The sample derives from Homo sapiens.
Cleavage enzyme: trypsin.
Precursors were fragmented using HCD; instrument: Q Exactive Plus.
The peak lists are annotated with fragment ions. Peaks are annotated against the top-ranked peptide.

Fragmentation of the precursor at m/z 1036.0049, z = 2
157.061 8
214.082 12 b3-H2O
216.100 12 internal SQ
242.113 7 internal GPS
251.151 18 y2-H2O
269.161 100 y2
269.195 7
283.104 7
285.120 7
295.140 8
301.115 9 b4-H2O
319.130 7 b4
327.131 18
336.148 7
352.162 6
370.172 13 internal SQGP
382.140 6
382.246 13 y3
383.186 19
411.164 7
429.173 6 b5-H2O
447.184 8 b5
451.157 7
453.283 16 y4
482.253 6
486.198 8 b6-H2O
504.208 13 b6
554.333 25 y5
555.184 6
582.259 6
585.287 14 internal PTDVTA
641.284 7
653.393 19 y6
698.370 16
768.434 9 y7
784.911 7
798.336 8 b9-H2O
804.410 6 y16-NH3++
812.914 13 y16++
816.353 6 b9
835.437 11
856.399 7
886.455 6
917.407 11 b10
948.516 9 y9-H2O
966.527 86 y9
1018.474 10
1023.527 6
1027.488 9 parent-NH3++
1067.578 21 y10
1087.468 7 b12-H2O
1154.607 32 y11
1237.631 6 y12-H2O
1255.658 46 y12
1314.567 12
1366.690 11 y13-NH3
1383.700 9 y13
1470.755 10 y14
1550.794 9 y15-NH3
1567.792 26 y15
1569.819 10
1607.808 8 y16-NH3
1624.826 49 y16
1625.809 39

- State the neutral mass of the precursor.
  First m/z − 1.00728, then × 2: 2069.995 Da.

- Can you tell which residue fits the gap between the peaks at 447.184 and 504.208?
  Difference 57.024, in line with glycine (G) (residue mass 57.021).

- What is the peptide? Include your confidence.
  #1 GSSSQGPSQTSTPTDVTAIHL | high

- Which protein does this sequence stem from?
  G1/S-specific cyclin-D3 (CCND3, P30281), residues 272 to 292.